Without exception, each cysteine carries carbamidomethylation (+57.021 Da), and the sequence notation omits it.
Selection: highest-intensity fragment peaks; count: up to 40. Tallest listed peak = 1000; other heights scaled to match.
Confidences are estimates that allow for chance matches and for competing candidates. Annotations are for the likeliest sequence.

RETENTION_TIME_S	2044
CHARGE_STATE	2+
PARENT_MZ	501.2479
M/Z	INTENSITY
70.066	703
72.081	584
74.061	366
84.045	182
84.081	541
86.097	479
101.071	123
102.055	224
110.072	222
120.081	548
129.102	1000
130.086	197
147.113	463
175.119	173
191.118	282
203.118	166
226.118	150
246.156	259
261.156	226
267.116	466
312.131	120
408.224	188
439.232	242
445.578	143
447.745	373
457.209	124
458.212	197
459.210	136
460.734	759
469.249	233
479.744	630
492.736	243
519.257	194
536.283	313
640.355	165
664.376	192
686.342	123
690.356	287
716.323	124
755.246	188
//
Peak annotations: y1 = 147.113; y2 = 261.156; y3 = 408.224; y4 = 536.283; y5 = 664.376; y1-H2O = 129.102; y1-NH3 = 130.086; y4-NH3 = 519.257; precursor-CH4SO 2+ = 469.249; precursor-NH3 2+ = 492.736; Imm-Q-NH3 = 84.045; Imm-K-NH3 = 84.081; Imm-Q = 101.071; Imm-F = 120.081
Proposed peptide: [Carbamyl]-M[Oxidation]FKQFNK
Certainty: fair
Competing matches: M[Oxidation]FK[Carbamyl]QFNK - speculative
Protein match: Transcription intermediary factor 1-beta (TRIM28, Q13263); Residues: 768-774

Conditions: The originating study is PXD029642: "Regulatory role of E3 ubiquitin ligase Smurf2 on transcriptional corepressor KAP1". The sample was sourced from Homo sapiens. The peptides result from digestion with trypsin. Fragmentation was carried out by HCD, with Q Exactive as the instrument.